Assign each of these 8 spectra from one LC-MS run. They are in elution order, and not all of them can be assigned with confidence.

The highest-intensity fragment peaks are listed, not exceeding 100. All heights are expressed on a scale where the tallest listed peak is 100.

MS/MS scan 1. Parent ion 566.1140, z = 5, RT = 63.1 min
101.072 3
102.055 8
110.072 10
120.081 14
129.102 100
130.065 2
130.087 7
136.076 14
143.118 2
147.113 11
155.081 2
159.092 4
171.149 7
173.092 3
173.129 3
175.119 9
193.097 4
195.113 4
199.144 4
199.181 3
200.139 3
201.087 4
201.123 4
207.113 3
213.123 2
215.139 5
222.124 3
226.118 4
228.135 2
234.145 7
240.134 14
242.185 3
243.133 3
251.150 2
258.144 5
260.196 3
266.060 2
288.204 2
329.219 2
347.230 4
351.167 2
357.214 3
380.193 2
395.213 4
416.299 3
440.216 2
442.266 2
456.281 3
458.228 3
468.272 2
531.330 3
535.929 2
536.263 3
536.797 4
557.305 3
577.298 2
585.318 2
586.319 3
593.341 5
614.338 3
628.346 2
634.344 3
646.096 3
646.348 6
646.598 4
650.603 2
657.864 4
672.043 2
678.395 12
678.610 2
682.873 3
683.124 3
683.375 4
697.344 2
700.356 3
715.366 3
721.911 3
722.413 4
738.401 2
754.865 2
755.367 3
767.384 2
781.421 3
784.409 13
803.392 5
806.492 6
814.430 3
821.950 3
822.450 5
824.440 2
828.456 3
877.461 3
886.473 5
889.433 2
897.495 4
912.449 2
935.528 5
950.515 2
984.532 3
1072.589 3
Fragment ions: 102.055 immonium E | 110.072 immonium H | 120.081 immonium F | 129.102 y1-H2O | 130.087 y1-NH3 | 147.113 y1 | 200.139 y3-NH3++ | 242.185 y2-H2O | 260.196 y2 | 329.219 a3 | 357.214 b3 | 380.193 internal ELH | 416.299 y3 | 442.266 internal AELK | 458.228 internal EKEA | 468.272 y7++ | 531.330 y4 | 536.797 y8++ | 593.341 y9++ | 628.346 b11++ | 657.864 y10++ | 678.395 y5 | 721.911 y11++ | 722.413 y11++ isotope | 738.401 y18+++ | 781.421 y19+++ | 806.492 y6 | 814.430 b7 | 821.950 y13++ | 822.450 y13++ isotope | 877.461 y14-H2O++ | 886.473 y14++ | 935.528 y7 | 950.515 y15++ | 1072.589 y8
Peptide candidates: {"VKEKEAELKEAEKELHEKFDRLK": "high"}
Taxon: Homo sapiens
Precursor neutral mass: 2825.534 Da

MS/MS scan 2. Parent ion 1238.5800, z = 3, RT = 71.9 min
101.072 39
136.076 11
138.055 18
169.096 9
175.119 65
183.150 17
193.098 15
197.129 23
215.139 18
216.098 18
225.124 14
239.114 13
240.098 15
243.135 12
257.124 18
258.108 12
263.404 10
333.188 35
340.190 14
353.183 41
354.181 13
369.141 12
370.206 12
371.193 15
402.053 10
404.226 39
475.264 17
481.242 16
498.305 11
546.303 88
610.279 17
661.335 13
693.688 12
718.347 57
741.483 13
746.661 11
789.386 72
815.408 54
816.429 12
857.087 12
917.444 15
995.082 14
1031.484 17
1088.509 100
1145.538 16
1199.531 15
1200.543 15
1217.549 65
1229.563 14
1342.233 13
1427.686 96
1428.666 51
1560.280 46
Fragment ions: 101.072 immonium Q | 175.119 y1 | 215.139 a2 | 216.098 internal TN | 225.124 b2-H2O | 240.098 internal QE-H2O | 243.135 b2 | 257.124 internal QQ | 258.108 internal QE | 333.188 y3 | 340.190 internal PIE | 353.183 b3-H2O | 370.206 internal IQQ | 371.193 b3 | 404.226 y4 | 475.264 y5 | 481.242 b4-H2O | 546.303 y6 | 610.279 b5-H2O | 661.335 y7 | 718.347 y8 | 789.386 y9 | 917.444 y10 | 1031.484 y11 | 1088.509 y12 | 1199.531 y13-H2O | 1200.543 y13-H2O isotope | 1217.549 y13 | 1427.686 y15 | 1428.666 b13
Peptide candidates: {"EIQQELSSGRNEGQLN(+0.98)GETNTPIEGNQAGDAAASAR": "medium", "EIQQELSSGRNEGQ(+0.98)LNGETNTPIEGNQAGDAAASAR": "very low", "EIQQELSSGRNEGQLNGETN(+0.98)TPIEGNQAGDAAASAR": "very low", "EIQQELSSGRN(+0.98)EGQLNGETNTPIEGNQAGDAAASAR": "very low"}
Taxon: Homo sapiens
Precursor neutral mass: 3712.718 Da

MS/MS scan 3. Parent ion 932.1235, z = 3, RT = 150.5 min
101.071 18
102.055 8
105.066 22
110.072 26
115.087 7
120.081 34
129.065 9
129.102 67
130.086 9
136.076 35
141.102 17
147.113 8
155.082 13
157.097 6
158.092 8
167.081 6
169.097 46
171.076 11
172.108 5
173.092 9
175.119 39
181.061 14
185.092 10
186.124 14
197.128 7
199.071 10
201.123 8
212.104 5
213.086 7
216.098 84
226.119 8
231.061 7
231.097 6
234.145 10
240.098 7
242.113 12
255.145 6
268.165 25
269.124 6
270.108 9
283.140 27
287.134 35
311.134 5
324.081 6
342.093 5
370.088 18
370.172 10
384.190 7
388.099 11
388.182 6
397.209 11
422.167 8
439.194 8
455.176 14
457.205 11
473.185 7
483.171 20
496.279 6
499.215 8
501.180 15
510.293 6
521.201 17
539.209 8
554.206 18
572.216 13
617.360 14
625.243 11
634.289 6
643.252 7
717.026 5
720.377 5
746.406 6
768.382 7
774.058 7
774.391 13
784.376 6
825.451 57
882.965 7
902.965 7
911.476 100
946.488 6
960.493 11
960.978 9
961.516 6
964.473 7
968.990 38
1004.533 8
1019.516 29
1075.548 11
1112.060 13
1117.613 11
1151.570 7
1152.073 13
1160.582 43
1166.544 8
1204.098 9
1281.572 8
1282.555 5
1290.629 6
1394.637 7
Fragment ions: 101.071 immonium Q | 102.055 immonium E | 120.081 immonium F | 155.082 internal PG | 157.097 internal SP-CO | 158.092 y1-NH3 | 167.081 internal SP-H2O | 172.108 y3-H2O++ | 173.092 internal AT | 175.119 y1 | 185.092 internal SP | 199.071 b2-NH3 | 201.123 internal SL | 216.098 b2 | 242.113 internal SPG | 269.124 b3-H2O | 270.108 b3-NH3 | 283.140 internal PGQ | 287.134 b3 | 370.172 b4-H2O | 384.190 internal PGQT | 388.182 b4 | 457.205 b5-H2O | 499.215 internal PGQTN(+0.98) | 617.360 y11++ | 825.451 y15++ | 882.965 y16++ | 902.965 y17-NH3++ | 911.476 y17++ | 968.990 y18++ | 1004.533 y9-NH3 | 1019.516 y19++ | 1112.060 y21++ | 1117.613 y10-NH3 | 1151.570 y22-H2O++ | 1152.073 y22-NH3++ | 1160.582 y22++ | 1204.098 y23++
Peptide candidates: {"SQATSPGQTN(+0.98)GDSSLEVLATRFQGSVR": "fairly high"}
Taxon: Homo sapiens
Precursor neutral mass: 2793.349 Da

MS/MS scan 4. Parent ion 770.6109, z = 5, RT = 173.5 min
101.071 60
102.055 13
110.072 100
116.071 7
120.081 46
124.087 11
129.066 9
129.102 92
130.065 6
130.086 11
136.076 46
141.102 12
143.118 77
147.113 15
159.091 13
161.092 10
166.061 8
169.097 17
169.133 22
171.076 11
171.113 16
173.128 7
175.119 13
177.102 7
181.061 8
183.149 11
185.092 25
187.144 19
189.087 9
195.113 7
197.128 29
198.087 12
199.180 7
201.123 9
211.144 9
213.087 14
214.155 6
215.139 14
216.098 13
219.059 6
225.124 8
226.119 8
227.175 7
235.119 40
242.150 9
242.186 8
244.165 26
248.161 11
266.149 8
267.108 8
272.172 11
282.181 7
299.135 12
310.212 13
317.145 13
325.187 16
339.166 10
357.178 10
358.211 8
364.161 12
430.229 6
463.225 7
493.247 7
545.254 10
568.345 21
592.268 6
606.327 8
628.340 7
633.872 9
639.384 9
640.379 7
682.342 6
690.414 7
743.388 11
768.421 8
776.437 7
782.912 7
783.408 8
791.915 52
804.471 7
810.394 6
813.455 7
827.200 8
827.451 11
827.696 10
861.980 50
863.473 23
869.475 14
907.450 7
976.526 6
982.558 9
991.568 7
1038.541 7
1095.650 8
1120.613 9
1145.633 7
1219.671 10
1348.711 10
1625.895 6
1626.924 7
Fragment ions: 101.071 immonium Q | 102.055 immonium E | 110.072 immonium H | 116.071 y2-NH3++ | 129.102 y1-H2O | 130.086 y1-NH3 | 147.113 y1 | 161.092 a2 | 171.076 b2-H2O | 189.087 b2 | 248.161 y2 | 266.149 internal PPA | 282.181 internal PAL | 299.135 b3-H2O | 317.145 b3 | 357.178 internal QLD | 364.161 internal PHE | 430.229 b4 | 493.247 y4 | 545.254 b5 | 592.268 internal PHEVE | 606.327 y5 | 682.342 internal PQLLDD | 743.388 y13++ | 776.437 y7 | 782.912 y14-H2O++ | 783.408 y14-NH3++ | 791.915 y14++ | 810.394 b8 | 863.473 y8 | 991.568 y9 | 1120.613 y10 | 1219.671 y11 | 1348.711 y12
Peptide candidates: {"TSQLDPPALQAPRPLPQLLDDPHEVEKSGLLNMTK": "high"}
Taxon: Homo sapiens
Precursor neutral mass: 3848.018 Da

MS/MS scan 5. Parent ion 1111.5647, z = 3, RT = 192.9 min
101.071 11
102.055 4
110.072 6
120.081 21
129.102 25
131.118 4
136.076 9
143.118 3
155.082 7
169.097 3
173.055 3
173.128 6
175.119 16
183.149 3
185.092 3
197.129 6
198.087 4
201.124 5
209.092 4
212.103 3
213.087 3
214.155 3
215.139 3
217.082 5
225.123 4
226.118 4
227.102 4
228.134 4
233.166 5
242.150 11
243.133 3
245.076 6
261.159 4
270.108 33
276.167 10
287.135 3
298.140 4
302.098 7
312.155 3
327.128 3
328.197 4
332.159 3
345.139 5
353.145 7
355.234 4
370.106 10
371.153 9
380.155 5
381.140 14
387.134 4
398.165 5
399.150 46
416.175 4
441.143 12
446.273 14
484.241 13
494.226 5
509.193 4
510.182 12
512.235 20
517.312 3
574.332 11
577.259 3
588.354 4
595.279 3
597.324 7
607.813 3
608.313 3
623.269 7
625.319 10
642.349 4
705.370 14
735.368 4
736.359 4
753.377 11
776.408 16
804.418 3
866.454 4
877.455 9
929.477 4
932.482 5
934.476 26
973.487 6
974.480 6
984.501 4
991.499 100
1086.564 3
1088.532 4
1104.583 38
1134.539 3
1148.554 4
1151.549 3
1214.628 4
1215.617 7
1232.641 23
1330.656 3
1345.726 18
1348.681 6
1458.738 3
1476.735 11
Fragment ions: 101.071 immonium Q | 102.055 immonium E | 120.081 immonium F | 155.082 internal PG | 173.055 internal GD | 173.128 internal TV-CO | 175.119 y1 | 197.129 internal LT-H2O | 201.124 internal TV | 214.155 internal LQ-CO | 215.139 internal LT | 217.082 internal SE | 225.123 internal EI-H2O | 226.118 internal QP | 228.134 internal VQ | 233.166 a2 | 242.150 internal LQ | 243.133 internal EI | 245.076 internal DE | 261.159 b2 | 270.108 internal PGD | 276.167 y2 | 287.135 internal GAAS | 302.098 internal GDE | 327.128 internal SEQ-H2O | 328.197 internal KGAA | 345.139 internal SEQ | 355.234 internal ILQ | 398.165 internal QPGD | 399.150 internal PGDE | 416.175 internal ASEQ | 446.273 b4 | 512.235 internal PGDEI | 517.312 b5 | 574.332 y5 | 588.354 b6 | 608.313 y12-NH3++ | 625.319 internal PGDEIL | 705.370 y6 | 776.408 y7 | 804.418 b8 | 877.455 y8 | 932.482 b9 | 934.476 y9 | 973.487 y10-H2O | 974.480 y10-NH3 | 984.501 y19-NH3++ | 991.499 y10 | 1086.564 y11-H2O | 1104.583 y11 | 1148.554 b11 | 1214.628 y12-H2O | 1215.617 y12-NH3 | 1232.641 y12 | 1330.656 b13-H2O | 1345.726 y13 | 1348.681 b13 | 1476.735 b14
Peptide candidates: {"IFKGAASEQSETVQPGDEILQLGGTAMQGLTR": "high"}
Taxon: Homo sapiens
Precursor neutral mass: 3331.672 Da

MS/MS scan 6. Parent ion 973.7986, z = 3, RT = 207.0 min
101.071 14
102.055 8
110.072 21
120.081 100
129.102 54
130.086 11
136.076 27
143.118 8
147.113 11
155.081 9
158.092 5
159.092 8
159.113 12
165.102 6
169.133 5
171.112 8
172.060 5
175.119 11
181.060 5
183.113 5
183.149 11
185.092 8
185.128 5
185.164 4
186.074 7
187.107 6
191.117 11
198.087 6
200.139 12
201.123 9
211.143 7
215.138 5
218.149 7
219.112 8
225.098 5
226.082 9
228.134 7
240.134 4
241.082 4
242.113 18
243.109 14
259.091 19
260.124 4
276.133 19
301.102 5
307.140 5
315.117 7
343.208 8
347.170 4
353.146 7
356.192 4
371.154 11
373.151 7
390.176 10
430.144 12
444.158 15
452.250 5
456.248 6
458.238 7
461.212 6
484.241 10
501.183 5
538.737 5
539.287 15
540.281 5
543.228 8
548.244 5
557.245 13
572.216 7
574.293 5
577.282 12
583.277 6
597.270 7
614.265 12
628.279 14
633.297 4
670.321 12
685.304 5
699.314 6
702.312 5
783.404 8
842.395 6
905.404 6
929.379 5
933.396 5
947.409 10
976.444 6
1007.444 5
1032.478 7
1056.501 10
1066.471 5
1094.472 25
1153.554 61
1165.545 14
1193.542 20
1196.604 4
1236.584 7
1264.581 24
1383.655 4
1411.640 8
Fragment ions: 101.071 immonium Q | 102.055 immonium E | 120.081 immonium F | 129.102 y1-H2O | 130.086 y1-NH3 | 147.113 y1 | 159.113 a2 | 183.113 y3++ | 187.107 b2 | 200.139 y2-H2O | 201.123 y2-NH3 | 218.149 y2 | 242.113 internal PGS | 347.170 internal AFQ | 356.192 internal QNI | 371.154 internal PGSE | 390.176 internal FQN | 452.250 y4 | 461.212 internal AFQN | 484.241 internal PGSEL | 538.737 b10-H2O++ | 539.287 y5 | 577.282 y11++ | 583.277 b5-H2O | 597.270 b11++ | 670.321 y6 | 783.404 y7 | 947.409 b9 | 1056.501 y10 | 1094.472 b10 | 1153.554 y11 | 1165.545 a11 | 1193.542 b11 | 1236.584 a12 | 1264.581 b12 | 1383.655 a13 | 1411.640 b13
Peptide candidates: {"SVEERDSGSFVAFQNIPGSELMSSFAK": "high"}
Taxon: Homo sapiens
Precursor neutral mass: 2918.374 Da

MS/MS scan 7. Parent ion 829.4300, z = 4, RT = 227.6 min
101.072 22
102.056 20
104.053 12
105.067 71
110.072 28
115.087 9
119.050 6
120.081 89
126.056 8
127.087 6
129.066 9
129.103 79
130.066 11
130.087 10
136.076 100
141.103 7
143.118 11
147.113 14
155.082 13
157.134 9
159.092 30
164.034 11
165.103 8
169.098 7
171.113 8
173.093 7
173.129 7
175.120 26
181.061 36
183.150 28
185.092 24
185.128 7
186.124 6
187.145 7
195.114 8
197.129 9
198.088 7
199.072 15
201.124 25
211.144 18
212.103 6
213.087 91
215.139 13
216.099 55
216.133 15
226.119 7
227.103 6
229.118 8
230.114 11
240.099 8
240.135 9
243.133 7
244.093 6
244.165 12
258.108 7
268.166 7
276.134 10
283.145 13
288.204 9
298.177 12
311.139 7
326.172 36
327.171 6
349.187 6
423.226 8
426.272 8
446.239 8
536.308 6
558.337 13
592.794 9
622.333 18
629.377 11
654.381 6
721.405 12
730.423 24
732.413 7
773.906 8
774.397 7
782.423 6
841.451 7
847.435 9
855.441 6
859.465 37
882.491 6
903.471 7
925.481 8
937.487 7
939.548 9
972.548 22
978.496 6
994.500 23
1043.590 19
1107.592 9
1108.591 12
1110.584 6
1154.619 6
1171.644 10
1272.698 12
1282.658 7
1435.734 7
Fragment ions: 101.072 immonium Q | 102.056 immonium E | 129.103 y1-H2O | 130.087 y1-NH3 | 136.076 immonium Y | 147.113 y1 | 159.092 immonium W | 198.088 b2-H2O | 199.072 b2-NH3 | 212.103 internal TAG-H2O | 216.099 b2 | 230.114 internal TAG | 244.165 y2 | 298.177 internal PIS | 326.172 internal PDL | 423.226 internal PDLP | 426.272 internal PISK | 536.308 internal PDLPI | 558.337 y5 | 629.377 y6 | 654.381 internal PISKID | 730.423 y7 | 773.906 y14-NH3++ | 841.451 y8-H2O | 855.441 y22+++ | 859.465 y8 | 903.471 y16++ | 925.481 y24+++ | 972.548 y9 | 1043.590 y10 | 1154.619 y11-NH3 | 1171.644 y11 | 1272.698 y12 | 1282.658 y22++
Peptide candidates: {"SQPDLPISKIDQ(+0.98)WLEQYTQAIETAGRTPK": "medium", "SQPDLPISKIDQWLEQYTQAIETAGRTPK with an M+1 precursor": "very low", "SQPDLPISKIDQWLEQ(+0.98)YTQAIETAGRTPK": "very low"}
Taxon: Homo sapiens
Precursor neutral mass: 3313.691 Da

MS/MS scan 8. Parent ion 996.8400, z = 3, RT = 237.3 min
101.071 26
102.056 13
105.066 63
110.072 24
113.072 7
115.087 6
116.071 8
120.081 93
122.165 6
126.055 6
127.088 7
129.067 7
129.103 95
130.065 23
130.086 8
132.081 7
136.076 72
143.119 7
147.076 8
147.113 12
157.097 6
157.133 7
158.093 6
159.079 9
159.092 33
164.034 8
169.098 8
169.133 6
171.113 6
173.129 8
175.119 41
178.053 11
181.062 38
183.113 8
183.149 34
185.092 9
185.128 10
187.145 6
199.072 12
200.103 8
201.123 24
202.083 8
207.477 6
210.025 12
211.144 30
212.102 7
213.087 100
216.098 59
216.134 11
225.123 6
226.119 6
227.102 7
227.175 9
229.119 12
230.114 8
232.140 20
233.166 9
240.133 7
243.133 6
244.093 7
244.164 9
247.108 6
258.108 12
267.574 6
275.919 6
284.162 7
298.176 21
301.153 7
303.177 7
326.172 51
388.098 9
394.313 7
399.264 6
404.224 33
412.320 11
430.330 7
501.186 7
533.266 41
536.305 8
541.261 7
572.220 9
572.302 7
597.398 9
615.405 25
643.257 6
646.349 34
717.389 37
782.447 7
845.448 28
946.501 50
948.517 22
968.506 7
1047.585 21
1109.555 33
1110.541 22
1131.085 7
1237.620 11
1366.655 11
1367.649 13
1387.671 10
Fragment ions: 101.071 immonium Q | 102.056 immonium E | 136.076 immonium Y | 158.093 y1-NH3 | 159.092 immonium W | 175.119 y1 | 199.072 b2-NH3 | 212.102 internal TAG-H2O | 216.098 b2 | 230.114 internal TAG | 232.140 y2 | 298.176 internal PIS | 301.153 internal TQA | 303.177 y3 | 326.172 internal PDL | 404.224 y4 | 533.266 y5 | 536.305 internal PDLPI | 541.261 b5 | 646.349 y6 | 717.389 y7 | 845.448 y8 | 946.501 y9 | 948.517 b9-H2O | 1109.555 y10 | 1110.541 y19-NH3++ | 1237.620 y11 | 1366.655 y12 | 1367.649 y12 isotope
Peptide candidates: {"SQPDLPISKIDQWLEQYTQAIETAGR with an M+1 precursor": "medium", "SQPDLPISKIDQ(+0.98)WLEQYTQAIETAGR": "very low"}
Taxon: Homo sapiens
Precursor neutral mass: 2987.498 Da (M+1 peak)

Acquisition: Derived from Homo sapiens. The sample: material: peripheral blood mononuclear cells; treatment: untreated control; extract: nuclear proteins; method: Q Exactive LC-MS/MS. Digest: trypsin. Fragmented using HCD.